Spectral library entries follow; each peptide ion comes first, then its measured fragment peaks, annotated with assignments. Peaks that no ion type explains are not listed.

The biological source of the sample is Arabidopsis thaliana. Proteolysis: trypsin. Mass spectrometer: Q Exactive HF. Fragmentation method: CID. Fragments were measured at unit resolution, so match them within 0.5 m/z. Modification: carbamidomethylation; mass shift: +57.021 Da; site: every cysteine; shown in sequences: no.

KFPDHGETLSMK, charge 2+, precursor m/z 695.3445
```text
452.07 <110> [y8++]
471.09 <44> [b4-NH3]
488.32 <106> [b4]
489.32 <38> [b4 13C]
509.54 <44> [y9++]
549.07 <92> [y10-H2O++]
557.90 <249> [y10++]
579.35 <79> [y5]
625.49 <34> [b5]
631.57 <999> [y11++]
686.74 <600> [p-H2O++]
765.53 <53> [y7]
811.50 <52> [b7]
902.41 <527> [y8]
1096.60 <35> [y10-H2O]
1114.61 <623> [y10]
1115.63 <163> [y10 13C]
1225.58 <47> [b11-H2O]
1261.57 <61> [y11]
```
Confidence: 0.99